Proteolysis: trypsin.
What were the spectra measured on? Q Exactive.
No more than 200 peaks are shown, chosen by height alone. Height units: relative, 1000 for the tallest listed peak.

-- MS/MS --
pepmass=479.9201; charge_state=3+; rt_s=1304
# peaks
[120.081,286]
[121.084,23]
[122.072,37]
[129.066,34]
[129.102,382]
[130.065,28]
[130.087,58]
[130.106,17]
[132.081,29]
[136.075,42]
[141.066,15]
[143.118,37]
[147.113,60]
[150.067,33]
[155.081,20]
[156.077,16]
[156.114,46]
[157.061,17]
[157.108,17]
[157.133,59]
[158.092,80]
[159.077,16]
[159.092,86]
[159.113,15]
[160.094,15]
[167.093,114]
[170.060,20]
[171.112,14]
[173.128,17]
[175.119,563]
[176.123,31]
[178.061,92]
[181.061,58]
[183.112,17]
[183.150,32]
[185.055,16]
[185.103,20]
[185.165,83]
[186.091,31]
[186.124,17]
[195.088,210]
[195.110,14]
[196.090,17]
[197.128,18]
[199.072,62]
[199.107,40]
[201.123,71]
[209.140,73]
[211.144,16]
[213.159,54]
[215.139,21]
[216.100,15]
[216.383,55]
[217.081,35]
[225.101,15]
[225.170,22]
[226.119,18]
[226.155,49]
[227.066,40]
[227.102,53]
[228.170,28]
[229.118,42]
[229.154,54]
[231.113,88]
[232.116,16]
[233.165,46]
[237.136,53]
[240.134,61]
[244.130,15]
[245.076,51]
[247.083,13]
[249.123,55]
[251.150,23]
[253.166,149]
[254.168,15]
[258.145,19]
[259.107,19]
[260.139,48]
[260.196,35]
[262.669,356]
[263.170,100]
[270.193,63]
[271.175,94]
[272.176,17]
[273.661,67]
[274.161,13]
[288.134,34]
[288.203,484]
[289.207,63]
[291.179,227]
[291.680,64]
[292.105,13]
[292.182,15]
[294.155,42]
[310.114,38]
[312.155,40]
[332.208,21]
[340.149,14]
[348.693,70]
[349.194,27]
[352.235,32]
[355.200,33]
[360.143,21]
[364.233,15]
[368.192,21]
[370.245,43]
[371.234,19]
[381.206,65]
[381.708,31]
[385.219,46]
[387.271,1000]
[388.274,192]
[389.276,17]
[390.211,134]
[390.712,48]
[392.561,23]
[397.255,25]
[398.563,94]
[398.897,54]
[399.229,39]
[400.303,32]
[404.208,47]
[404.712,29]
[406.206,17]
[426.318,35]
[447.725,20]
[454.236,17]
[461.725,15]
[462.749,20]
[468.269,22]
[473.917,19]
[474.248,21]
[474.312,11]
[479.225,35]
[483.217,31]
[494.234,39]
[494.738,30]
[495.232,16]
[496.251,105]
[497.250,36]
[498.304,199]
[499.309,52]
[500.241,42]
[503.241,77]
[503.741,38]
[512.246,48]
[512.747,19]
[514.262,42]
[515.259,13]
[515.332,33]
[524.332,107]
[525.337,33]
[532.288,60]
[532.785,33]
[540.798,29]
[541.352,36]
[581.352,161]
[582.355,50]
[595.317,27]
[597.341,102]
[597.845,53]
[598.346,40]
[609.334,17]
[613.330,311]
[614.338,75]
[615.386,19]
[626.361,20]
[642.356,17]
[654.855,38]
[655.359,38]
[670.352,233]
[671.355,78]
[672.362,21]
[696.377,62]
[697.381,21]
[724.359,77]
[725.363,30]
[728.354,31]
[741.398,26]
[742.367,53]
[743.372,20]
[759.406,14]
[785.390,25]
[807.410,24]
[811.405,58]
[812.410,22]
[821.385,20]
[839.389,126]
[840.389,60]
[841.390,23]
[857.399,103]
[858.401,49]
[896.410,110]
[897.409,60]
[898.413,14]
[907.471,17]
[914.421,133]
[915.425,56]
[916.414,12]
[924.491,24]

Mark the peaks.
mz,ion
175.119,y1
581.352,y4
291.179,y4²⁺
696.377,y5
348.693,y5²⁺
924.491,y7
462.749,y7²⁺
655.359,y10²⁺
385.219,b3
514.262,b4
613.330,b5
742.367,b6
857.399,b7
157.108,y1-H2O
158.092,y1-NH3
807.410,y6-H2O
404.208,y6-H2O²⁺
907.471,y7-NH3
454.236,y7-NH3²⁺
368.192,b3-NH3
496.251,b4-H2O
249.123,b4-NH3²⁺
595.317,b5-H2O
724.359,b6-H2O
839.389,b7-H2O
473.917,precursor-H2O³⁺
474.248,precursor-NH3³⁺
176.123,y1 13C
291.680,y4²⁺ 13C
292.182,y4²⁺ 13C2
349.194,y5²⁺ 13C
404.712,y6-H2O²⁺ 13C
497.250,b4-H2O 13C
582.355,y4 13C
614.338,b5 13C
697.381,y5 13C
725.363,b6-H2O 13C
743.372,b6 13C
840.389,b7-H2O 13C
841.390,b7-H2O 13C2
858.401,b7 13C

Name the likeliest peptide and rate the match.
QQKEVEDHIRR
Match probability: 0.90
Next best: none

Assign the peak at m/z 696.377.
It is y5 at m/z 696.377: the last 5 residues (DHIRR), charge 1+.

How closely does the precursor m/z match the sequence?
That is an error of -6.9 ppm, since the calculated m/z is 479.9234.

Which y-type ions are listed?
y1, y4, y5, y7 and y10.

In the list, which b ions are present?
b3, b4, b5, b6 and b7.